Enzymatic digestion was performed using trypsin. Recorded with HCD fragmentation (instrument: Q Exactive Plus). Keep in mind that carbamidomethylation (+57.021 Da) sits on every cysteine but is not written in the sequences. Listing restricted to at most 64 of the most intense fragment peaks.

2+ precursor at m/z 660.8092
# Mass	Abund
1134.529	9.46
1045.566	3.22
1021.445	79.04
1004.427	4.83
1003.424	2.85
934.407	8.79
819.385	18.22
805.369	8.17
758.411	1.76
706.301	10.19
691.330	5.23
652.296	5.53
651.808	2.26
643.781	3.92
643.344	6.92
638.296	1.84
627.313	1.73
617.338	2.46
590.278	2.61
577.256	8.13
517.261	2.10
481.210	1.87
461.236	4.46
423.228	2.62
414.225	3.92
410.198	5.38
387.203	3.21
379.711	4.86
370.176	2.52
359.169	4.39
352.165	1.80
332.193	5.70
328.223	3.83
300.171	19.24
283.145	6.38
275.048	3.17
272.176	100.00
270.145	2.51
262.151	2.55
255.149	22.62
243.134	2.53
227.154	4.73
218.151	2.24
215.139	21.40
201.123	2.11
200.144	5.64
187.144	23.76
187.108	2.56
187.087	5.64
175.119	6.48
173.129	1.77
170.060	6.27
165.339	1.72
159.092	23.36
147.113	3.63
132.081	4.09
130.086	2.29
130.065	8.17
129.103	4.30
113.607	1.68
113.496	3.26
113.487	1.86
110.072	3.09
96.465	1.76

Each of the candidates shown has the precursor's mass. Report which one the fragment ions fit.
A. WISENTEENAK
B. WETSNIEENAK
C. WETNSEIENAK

Option A. In terms of matched b and y ions, the counts are 12 for A, 6 for B and 5 for C.

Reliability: 0.99
Explained peaks: 147.11 y1; 218.15 y2; 332.19 y3; 461.24 y4; 590.28 y5; 691.33 y6; 805.37 y7; 934.41 y8; 1021.45 y9; 1134.53 y10; 300.17 b2; 387.20 b3; 129.10 y1-H2O; 130.09 y1-NH3; 201.12 y2-NH3; 1003.42 y9-H2O; 272.18 a2; 651.81 p-H2O++; 652.30 p-NH3++; 159.09 immonium W